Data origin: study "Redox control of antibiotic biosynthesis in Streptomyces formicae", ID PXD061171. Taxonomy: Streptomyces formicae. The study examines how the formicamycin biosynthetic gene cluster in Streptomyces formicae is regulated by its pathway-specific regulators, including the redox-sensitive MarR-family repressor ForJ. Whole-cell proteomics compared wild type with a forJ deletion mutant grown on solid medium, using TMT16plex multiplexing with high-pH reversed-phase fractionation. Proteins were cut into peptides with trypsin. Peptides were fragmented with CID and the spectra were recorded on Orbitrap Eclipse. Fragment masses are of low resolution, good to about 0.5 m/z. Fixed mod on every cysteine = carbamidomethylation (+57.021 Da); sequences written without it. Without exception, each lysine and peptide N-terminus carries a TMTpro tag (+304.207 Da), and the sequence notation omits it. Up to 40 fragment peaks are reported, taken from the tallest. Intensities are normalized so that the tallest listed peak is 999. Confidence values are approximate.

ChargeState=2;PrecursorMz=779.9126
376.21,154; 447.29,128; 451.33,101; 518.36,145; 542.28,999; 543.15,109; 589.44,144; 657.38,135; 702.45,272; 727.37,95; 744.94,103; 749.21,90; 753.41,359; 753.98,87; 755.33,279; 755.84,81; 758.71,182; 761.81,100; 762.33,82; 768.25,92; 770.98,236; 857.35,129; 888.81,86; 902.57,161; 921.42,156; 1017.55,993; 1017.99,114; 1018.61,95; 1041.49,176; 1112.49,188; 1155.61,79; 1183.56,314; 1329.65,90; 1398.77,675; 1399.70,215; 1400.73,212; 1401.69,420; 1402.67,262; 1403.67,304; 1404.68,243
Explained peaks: 542.28 (y4+), 657.38 (y5+), 857.35 (y7+), 1041.49 (y9+), 1112.49 (y10+), 1183.56 (y11+), 376.21 (b1+), 447.29 (b2+), 518.36 (b3+), 589.44 (b4+), 702.45 (b5+), 902.57 (b7+), 1017.55 (b8+), 768.25 (y6-H2O+), 770.98 (precursor-H2O++), 543.15 (y4+ isotope)
Call: AAAALAEDYGFR, probability 99%
PTMs: only the fixed ones
Precursor mass error: -0.4 ppm
Explained intensity: 49%
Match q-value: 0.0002
From protein: histidine kinase (KY5_8075c, A0A291QNJ8)
Protein's organism: Streptomyces formicae
Stretches of unproven order: A6-E7, Y9-R12